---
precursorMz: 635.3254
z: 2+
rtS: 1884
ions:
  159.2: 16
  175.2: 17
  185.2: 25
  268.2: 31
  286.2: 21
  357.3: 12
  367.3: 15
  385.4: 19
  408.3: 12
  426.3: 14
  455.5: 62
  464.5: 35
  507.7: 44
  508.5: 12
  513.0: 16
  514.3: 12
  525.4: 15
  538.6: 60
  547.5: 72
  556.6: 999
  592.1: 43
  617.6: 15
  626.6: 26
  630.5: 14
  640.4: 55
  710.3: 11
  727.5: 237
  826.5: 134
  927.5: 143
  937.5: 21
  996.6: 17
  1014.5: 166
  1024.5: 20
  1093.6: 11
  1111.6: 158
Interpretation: SAPSTVSSSYKR
Confidence in the match: confident
Mods: none
Chemical formula: C53H88N16O20
Calculated mass: 1268.6361 Da
Mass error: +0.1 ppm
Bond coverage: 7 of 11
Species: Pogona vitticeps
Measured neutral mass: 1268.636 Da
Residues the ladder does not order: S8-R12
Assigned peaks:
640.4,y5
727.5,y6
826.5,y7
927.5,y8
464.5,y8^2
1014.5,y9
507.7,y9^2
1111.6,y10
556.6,y10^2
592.1,y11^2
159.2,b2
286.2,y2-NH3
455.5,y8-H2O^2
996.6,y9-H2O
1093.6,y10-H2O
547.5,y10-H2O^2
426.3,b5-H2O
525.4,b6-H2O
626.6,prec-H2O^2

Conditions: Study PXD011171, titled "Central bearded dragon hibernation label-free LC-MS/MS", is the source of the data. Sample: Pogona vitticeps. The study profiles transcriptome and proteome changes across the hibernation season in a reptile, the central bearded dragon. Brain, heart and skeletal muscle were taken from three male animals per time point; proteomics compared late hibernation with 2 months post-arousal using label-free quantification. Enzyme used for proteolysis: trypsin. Acquired on Orbitrap Fusion Lumos. Fragments were measured at unit resolution, so match them within 0.5 m/z.